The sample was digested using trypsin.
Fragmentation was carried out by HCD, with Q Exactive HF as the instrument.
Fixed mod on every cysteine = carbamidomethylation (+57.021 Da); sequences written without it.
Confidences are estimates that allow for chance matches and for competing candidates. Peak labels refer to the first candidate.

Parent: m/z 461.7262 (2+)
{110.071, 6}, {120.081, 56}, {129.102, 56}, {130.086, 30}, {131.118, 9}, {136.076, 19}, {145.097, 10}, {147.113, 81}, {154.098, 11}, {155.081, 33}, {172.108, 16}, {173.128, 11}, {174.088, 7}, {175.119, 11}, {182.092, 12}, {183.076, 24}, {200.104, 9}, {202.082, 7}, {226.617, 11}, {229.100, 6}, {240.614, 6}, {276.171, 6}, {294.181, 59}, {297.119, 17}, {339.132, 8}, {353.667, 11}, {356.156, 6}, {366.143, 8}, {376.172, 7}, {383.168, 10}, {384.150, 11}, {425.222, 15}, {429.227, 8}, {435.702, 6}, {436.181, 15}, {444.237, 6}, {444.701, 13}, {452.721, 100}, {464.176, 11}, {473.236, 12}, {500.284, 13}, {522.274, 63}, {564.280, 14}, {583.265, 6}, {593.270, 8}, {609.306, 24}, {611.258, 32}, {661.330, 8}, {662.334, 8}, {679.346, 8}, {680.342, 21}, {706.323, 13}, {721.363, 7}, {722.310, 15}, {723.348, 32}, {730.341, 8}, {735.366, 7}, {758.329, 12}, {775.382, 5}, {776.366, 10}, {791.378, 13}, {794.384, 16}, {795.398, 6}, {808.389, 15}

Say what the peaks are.
147.113 -> y1 +K | 294.181 -> y2 +F | 425.222 -> y3 +M | 522.274 -> y4 +P | 609.306 -> y5 +S | 723.348 -> y6 +N | 794.384 -> y7 +A | 200.104 -> b2 +QA | 129.102 -> y1-18 | 130.086 -> y1-17 | 276.171 -> y2-18 | 706.323 -> y6-17 | 353.667 -> y6-17^2 | 182.092 -> b2-18 | 183.076 -> b2-17 | 297.119 -> b3-17 | 383.168 -> b4-18 | 384.150 -> b4-17 | 611.258 -> b6-18 | 758.329 -> b7-18 | 172.108 -> a2 | 452.721 -> precursor-18^2 | 174.088 -> internal NS-28 | 202.082 -> internal NS | 229.100 -> internal PM | 120.081 -> immonium F

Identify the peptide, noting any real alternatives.
QANSPMFK (99%)

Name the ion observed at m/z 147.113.
m/z 147.113 is assigned as y1, that is, the last residue (K), charge 1+.

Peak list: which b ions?
b2.